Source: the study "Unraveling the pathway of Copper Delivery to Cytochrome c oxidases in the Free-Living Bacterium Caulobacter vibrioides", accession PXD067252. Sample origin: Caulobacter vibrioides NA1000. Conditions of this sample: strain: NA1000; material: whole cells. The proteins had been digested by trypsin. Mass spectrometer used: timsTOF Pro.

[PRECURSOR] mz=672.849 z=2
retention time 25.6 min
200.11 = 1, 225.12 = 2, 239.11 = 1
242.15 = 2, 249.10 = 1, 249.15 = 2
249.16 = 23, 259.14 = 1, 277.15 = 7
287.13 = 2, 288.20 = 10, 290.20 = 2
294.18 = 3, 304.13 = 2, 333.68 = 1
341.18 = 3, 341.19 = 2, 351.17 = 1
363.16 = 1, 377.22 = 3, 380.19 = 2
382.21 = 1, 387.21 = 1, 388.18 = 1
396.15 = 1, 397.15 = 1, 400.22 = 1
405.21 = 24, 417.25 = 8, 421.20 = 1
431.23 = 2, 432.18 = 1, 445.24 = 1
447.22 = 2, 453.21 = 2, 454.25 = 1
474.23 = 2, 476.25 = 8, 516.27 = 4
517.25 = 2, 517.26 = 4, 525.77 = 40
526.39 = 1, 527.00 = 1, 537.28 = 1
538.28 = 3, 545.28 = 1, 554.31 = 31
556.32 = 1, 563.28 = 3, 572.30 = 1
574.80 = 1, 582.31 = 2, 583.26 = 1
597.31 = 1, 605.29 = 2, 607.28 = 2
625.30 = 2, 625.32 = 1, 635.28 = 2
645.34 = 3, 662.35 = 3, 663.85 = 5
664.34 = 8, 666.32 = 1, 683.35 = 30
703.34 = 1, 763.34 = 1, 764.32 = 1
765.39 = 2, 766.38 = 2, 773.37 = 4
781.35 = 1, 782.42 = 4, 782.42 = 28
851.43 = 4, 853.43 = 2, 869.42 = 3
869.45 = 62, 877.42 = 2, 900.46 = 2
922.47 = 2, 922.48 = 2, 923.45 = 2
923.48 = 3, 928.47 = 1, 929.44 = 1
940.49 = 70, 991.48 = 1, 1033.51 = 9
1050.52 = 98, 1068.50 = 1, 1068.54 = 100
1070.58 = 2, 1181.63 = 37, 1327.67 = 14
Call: YLQASVEHELR - 99%
Formula: C59H93N17O19
Monoisotopic mass: 1343.6834 Da
Share of listed intensity explained: 66%
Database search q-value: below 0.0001
Species: Caulobacter vibrioides
Measured neutral mass: 1343.683 Da
Residues the ladder does not order: L10-R11
Peak identities:
1068.54,y(9)
940.49,y(8)
869.45,y(7)
525.77,y(9)-H2O 2+
1181.63,y(10)
554.31,y(4)
683.35,y(5)
405.21,b(3)
249.16,a(2)
288.20,y(2)
476.25,b(4)
417.25,y(3)
664.34,p-NH3 2+
277.15,b(2)
663.85,p-H2O 2+
782.42,y(6)
377.22,a(3)
662.35,b(6)
563.28,b(5)
923.45,y(8)-NH3
765.39,y(6)-NH3
582.31,y(10)-H2O 2+
453.21,int. SVEH
287.13,int. QAS
922.47,y(8)-H2O
380.19,int. HEL
387.21,b(3)-H2O
200.11,int. QA
400.22,y(3)-NH3
537.28,y(4)-NH3
666.32,y(5)-NH3
545.28,b(5)-H2O
388.18,b(3)-NH3
259.14,b(2)-H2O
396.15,int. EHE